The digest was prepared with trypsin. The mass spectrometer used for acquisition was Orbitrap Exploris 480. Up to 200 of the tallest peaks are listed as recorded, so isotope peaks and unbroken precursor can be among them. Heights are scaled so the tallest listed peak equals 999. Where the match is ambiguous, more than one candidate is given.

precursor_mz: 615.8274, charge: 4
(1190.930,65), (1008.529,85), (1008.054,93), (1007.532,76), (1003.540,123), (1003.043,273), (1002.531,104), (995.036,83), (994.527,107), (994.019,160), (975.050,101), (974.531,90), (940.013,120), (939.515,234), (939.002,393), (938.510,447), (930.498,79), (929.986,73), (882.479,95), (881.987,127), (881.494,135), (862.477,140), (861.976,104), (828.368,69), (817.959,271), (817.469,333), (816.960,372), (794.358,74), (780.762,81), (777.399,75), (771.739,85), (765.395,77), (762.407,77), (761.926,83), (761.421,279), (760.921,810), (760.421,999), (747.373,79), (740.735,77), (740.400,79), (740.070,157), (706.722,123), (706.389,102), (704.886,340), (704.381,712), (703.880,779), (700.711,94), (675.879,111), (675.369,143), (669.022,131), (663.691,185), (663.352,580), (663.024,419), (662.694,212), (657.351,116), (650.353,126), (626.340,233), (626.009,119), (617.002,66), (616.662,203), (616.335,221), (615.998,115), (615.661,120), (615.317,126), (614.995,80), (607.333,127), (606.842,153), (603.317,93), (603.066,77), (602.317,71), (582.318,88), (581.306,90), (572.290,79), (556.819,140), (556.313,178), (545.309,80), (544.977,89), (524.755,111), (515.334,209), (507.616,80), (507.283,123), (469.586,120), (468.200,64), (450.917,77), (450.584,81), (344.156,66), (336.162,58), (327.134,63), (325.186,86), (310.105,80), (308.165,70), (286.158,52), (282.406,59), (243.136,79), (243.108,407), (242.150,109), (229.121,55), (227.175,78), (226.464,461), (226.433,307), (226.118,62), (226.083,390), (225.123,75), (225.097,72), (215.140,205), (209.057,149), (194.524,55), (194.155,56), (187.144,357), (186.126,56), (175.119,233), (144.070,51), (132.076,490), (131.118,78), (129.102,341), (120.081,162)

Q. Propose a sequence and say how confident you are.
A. NQTLQNEILGHTPRVEDVLQR (near certain)

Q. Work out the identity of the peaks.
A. 175.119 y1, 187.144 int TL-CO, 215.140 int TL, 225.097 b2-H2O, 225.123 int EI-H2O, 226.083 b2-NH3, 227.175 int IL, 229.121 int VE, 242.150 int LQ, 243.108 b2, 243.136 int EI, 327.134 b3-NH3, 344.156 b3, 450.584 y11³⁺, 450.917 y11³⁺ M+1, 469.586 y12³⁺, 507.283 y13³⁺, 507.616 y13³⁺ M+1, 515.334 y4, 544.977 y14³⁺, 545.309 y14³⁺ M+1, 556.313 y9²⁺, 556.819 y9²⁺ M+1, 606.842 y10²⁺, 626.009 y16³⁺, 626.340 y16³⁺ M+1, 675.369 y11²⁺, 703.880 y12²⁺, 704.381 y12²⁺ M+1, 704.886 y12²⁺ M+2, 706.389 y18³⁺, 706.722 y18³⁺ M+1, 740.070 y19³⁺, 740.400 y19³⁺ M+1, 740.735 y19³⁺ M+2, 760.421 y13²⁺, 760.921 y13²⁺ M+1, 761.421 y13²⁺ M+2, 761.926 y13²⁺ M+3, 816.960 y14²⁺, 817.469 y14²⁺ M+1, 881.494 y15²⁺, 929.986 y16-NH3²⁺, 938.510 y16²⁺, 994.019 y17-NH3²⁺, 994.527 y17-NH3²⁺ M+1, 995.036 y17-NH3²⁺ M+2, 1002.531 y17²⁺

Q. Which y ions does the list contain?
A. y1, y4, y9, y10, y11, y12, y13, y14, y15, y16, y17, y18 and y19.

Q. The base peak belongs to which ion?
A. The peak at m/z 760.421 is y13²⁺: the last 13 residues (LGHTPRVEDVLQR), charge 2+.